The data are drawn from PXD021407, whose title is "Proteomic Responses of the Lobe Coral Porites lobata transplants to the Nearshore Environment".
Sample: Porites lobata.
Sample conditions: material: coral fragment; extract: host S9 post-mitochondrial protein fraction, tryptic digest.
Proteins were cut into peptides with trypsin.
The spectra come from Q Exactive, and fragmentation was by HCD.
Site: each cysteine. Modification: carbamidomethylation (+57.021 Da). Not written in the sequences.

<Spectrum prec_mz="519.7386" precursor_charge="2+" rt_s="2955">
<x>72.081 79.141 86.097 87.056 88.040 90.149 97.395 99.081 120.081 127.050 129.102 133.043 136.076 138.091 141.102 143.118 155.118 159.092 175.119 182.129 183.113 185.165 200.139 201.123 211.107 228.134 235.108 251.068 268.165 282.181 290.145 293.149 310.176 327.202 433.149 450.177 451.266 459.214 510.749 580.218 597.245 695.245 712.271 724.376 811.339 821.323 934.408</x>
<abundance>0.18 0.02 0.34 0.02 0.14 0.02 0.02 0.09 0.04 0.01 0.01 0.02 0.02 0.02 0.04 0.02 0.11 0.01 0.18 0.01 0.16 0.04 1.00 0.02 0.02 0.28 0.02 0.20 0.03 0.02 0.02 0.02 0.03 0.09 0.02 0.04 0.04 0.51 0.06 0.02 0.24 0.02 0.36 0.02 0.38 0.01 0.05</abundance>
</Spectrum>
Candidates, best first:
* NLVDFCDR	very strong
Calculated mass: 1037.4600 Da
Precursor error: +2.5 ppm
Intensity explained: 68%
Protein: Failed axon connections protein (PLOB_00025530, A0ABN8NQE3)
Position in protein: 284-291
Protein's organism: Porites lobata
Precursor neutral mass: 1037.463 Da
Residues the ladder does not order: N1-L2
Peaks accounted for: 200.14 is a2+; 811.34 is y6+; 712.27 is y5+; 86.10 is immonium L/I; 228.13 is b2+; 597.25 is y4+; 72.08 is immonium V; 175.12 is y1+; 88.04 is immonium D; 327.20 is b3+; 450.18 is y3+; 120.08 is immonium F; 310.18 is b3-NH3+; 211.11 is b2-NH3+; 433.15 is y3-NH3+; 87.06 is a1+; 290.15 is y2+; 580.22 is y4-NH3+; 695.25 is y5-NH3+; 133.04 is immonium C(cam)